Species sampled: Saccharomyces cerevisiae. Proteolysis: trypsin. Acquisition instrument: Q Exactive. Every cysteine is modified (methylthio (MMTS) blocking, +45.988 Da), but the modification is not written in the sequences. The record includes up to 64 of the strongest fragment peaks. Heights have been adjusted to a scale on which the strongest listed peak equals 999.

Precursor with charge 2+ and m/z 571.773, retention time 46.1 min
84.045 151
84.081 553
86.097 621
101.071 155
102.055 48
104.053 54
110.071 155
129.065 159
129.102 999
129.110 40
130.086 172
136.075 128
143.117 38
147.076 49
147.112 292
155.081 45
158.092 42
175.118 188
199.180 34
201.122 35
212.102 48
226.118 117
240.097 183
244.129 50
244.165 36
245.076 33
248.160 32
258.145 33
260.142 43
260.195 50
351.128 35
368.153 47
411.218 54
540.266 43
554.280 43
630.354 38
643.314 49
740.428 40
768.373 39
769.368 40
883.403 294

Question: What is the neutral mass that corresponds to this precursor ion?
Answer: With 1.00728 as the proton mass, (m/z − 1.00728) × 2 = 1141.531 Da.

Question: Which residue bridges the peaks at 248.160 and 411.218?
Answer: Spacing 163.058 -> tyrosine (Y), residue mass 163.063.

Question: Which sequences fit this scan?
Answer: MKDIDEYTK, confident, 99%

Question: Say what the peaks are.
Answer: 84.045 (imm. E-H2O); 84.081 (imm. K-NH3); 86.097 (imm. L/I); 102.055 (imm. E); 104.053 (imm. M); 129.102 (y1-H2O); 130.086 (y1-NH3); 136.075 (imm. Y); 147.112 (y1); 248.160 (y2); 260.142 (b2); 411.218 (y3); 540.266 (y4); 768.373 (y6); 883.403 (y7)

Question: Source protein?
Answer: OTU domain-containing protein 2 (OTU2, P38747), residues 232 to 240.

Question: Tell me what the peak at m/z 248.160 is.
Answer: The signal at m/z 248.160 is annotated y2: the last 2 residues (TK), charge 1+.